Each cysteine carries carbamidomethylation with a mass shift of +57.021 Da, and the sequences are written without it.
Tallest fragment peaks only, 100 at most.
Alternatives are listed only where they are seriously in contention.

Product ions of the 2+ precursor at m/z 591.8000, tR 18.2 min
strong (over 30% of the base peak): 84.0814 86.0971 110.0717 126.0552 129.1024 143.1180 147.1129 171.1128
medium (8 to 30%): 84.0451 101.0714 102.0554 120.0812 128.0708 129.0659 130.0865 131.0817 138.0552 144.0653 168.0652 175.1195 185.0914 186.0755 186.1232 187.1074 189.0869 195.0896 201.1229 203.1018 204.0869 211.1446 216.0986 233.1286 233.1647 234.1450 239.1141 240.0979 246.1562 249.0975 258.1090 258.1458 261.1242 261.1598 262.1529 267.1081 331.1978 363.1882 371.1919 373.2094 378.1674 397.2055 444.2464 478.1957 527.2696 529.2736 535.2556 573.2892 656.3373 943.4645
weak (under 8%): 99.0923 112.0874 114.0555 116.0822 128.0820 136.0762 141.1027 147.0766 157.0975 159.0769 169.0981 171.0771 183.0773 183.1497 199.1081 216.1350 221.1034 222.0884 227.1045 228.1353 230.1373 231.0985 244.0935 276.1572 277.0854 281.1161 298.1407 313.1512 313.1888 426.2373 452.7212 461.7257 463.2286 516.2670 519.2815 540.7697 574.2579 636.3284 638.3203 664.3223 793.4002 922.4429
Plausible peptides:
- LFEHHSTPSK	high, 99%
Calculated mass: 1181.5829 Da; Error: +2.1 ppm; Share of listed intensity explained: 37%; Bond coverage: 8 of 9; Taxon: Caenorhabditis elegans; Measured neutral mass: 1181.585 Da
Peak annotations: 147.1129 is y(1), 234.1450 is y(2), 331.1978 is y(3), 519.2815 is y(5), 656.3373 is y(6), 793.4002 is y(7), 397.2055 is y(7)^2+, 922.4429 is y(8), 461.7257 is y(8)^2+, 535.2556 is y(9)^2+, 261.1598 is b(2), 527.2696 is b(4), 664.3223 is b(5), 129.1024 is y(1)-H2O, 130.0865 is y(1)-NH3, 216.1350 is y(2)-H2O, 313.1888 is y(3)-H2O, 638.3203 is y(6)-H2O, 452.7212 is y(8)-H2O^2+, 233.1647 is a(2), 636.3284 is a(5), 84.0451 is Imm-E-H2O, 84.0814 is Imm-K-NH3, 86.0971 is Imm-L/I, 102.0554 is Imm-E, 110.0717 is Imm-H, 120.0812 is Imm-F

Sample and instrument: Organisms in this study: Caenorhabditis elegans and Homo sapiens. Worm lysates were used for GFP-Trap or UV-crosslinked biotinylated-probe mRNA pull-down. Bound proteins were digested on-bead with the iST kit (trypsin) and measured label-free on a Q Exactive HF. The protein sample was treated with trypsin for digestion. Peptides were fragmented with HCD and the spectra were recorded on Q Exactive HF.